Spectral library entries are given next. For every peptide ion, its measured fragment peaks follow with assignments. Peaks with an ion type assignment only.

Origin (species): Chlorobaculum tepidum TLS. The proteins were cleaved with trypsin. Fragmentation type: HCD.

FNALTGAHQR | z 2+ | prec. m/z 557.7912
[245.0916, 20.5] "b(2)-NH3"
[262.1183, 49.5] "b(2)"
[299.1709, 13.2] "int NAL"
[303.1772, 10.3] "y(2)"
[333.1552, 50.8] "b(3)"
[484.2546, 8.1] "y(9)^2+"
[511.2750, 9.9] "y(4)"
[568.2951, 42.3] "y(5)"
[652.3171, 11.6] "y(6)-NH3"
[669.3421, 100.0] "y(6)"
[782.4252, 41.6] "y(7)"
[853.4619, 36.9] "y(8)"
Certainty: confident